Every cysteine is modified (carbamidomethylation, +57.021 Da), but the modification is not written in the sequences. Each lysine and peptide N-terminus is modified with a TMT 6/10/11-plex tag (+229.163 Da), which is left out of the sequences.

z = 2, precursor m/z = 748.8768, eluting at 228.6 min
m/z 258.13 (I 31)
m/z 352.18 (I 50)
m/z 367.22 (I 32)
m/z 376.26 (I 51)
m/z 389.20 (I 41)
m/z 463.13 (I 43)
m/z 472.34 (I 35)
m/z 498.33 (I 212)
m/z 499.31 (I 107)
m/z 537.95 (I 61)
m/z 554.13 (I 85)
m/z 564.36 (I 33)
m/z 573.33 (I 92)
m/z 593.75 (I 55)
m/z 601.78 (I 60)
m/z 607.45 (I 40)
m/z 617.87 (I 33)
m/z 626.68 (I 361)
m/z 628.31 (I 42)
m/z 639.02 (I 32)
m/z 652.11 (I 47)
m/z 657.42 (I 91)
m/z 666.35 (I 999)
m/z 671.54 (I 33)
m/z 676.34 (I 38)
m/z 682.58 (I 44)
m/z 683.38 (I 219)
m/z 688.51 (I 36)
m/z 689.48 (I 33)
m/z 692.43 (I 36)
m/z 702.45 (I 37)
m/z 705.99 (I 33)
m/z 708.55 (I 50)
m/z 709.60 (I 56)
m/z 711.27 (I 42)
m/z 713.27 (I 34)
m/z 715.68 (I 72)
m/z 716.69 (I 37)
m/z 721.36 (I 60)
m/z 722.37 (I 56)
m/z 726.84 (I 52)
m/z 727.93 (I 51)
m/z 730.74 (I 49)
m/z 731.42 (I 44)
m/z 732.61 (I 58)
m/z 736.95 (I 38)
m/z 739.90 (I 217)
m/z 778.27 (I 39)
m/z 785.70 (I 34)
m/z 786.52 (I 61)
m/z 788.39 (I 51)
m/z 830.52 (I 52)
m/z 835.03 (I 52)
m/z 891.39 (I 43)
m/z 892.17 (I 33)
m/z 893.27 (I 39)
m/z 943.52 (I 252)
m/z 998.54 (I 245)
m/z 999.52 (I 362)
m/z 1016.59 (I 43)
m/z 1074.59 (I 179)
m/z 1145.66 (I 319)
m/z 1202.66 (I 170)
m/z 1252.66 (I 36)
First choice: VIGESDIMQEF, probability 99%
Modified residues: only the fixed ones
Monoisotopic mass: 1495.7431 Da
Precursor error: -2.7 ppm
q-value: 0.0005
Protein: Sorting nexin-27 (Snx27, Q8K4V4)
Residues: 249-259
Termini: one end was not made by the enzyme
Stretches of unproven order: V1-G3, S5-D6, E10-F11
Matched peaks:
m/z 554.13: y4
m/z 628.31: b4
m/z 739.90: precursor-H2O++
m/z 830.52: b6
m/z 943.52: b7
m/z 998.54: y8
m/z 1074.59: b8
m/z 1202.66: b9

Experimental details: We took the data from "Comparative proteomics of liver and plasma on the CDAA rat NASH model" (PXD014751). The biological material was derived from Rattus norvegicus. Sample details: strain: Han Wistar (RjHan:WI); time: 12 weeks on diet; diet: CDAA and CSAA animals mixed in one TMT plex. Cleavage enzyme: trypsin. Fragmentation: CID; instrument: Orbitrap Fusion Lumos. Fragment tolerance: 0.5 m/z.